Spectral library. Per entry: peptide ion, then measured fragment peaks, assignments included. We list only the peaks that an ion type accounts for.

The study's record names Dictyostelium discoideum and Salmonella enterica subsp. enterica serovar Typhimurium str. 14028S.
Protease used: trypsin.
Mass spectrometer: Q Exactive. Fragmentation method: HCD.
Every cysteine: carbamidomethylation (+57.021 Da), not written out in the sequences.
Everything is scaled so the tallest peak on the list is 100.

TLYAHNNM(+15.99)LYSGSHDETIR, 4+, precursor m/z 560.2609
(102.055,5) imm E, (110.071,35) imm H, (136.075,57) imm Y, (175.119,23) y1, (187.143,100) a2, (215.138,17) b2
(252.107,10) int(HN), (385.691,19) y6^2, (429.209,4) y7^2, (501.232,19) y9^2, (518.294,4) y4, (573.760,10) y10-H2O^2
(582.762,6) y10^2, (597.266,16) y15^3, (633.315,14) y5, (675.308,5) y17^3, (760.843,34) y13-H2O^2, (770.371,6) y6
(914.429,5) y8, (1001.463,18) y9
Certainty: almost certain, 99%

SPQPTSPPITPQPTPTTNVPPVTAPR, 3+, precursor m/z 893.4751
(101.071,11) imm Q, (171.113,11) int(PT-CO), (181.097,4) int(PT-H2O), (198.123,4) int(PQ-CO), (199.108,13) int(PT), (216.097,3) int(TN)
(226.118,34) int(PQ), (272.170,5) y2, (282.143,6) int(SPP), (313.150,4) b3, (320.690,4) y6^2, (343.208,4) y3
(369.218,28) y7^2, (409.244,6) int(PPIT), (414.199,9) int(QPTS), (424.219,7) int(PQPT), (444.257,7) y4, (511.245,4) b5
(513.266,14) int(PTTNV), (580.274,7) b6-H2O, (593.323,4) int(PTSPPI), (598.282,11) b6, (625.347,24) y12^2, (634.357,10) int(PPITPQ)
(640.375,8) y6, (715.389,7) y14-H2O^2, (720.402,4) y7-NH3, (724.400,8) y14^2, (737.428,100) y7, (836.494,10) y8
(836.946,5) y16^2, (887.462,5) y17^2, (905.466,11) b9, (950.542,12) y9, (988.507,13) b10-H2O, (989.494,4) b10-NH3
(1006.514,21) b10, (1032.055,3) y20-H2O^2, (1041.061,6) y20^2, (1051.588,10) y10, (1152.621,5) y11, (1231.634,16) b12
(1249.687,41) y12, (1411.697,4) b14-H2O, (1429.745,9) b14, (1447.784,18) y14
Certainty: almost certain, 99%

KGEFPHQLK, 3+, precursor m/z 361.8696
(101.071,17) imm Q, (102.055,8) imm E, (110.071,54) imm H, (120.080,100) imm F, (129.102,86) y1-H2O, (130.086,37) y1-NH3
(147.112,52) y1, (260.195,10) y2, (271.145,11) b5-H2O^2, (303.176,17) y5-NH3^2, (311.685,19) y5^2, (340.162,9) b6-NH3^2
(356.194,34) precursor-NH3^3, (370.244,9) y3-H2O, (371.226,13) y3-NH3, (385.219,11) y6^2, (388.253,7) y3, (404.190,17) b7-NH3^2
(412.702,7) b7^2, (445.204,8) b4-NH3, (478.254,14) y8^2, (525.315,18) y4, (622.368,30) y5
Certainty: almost certain, 99%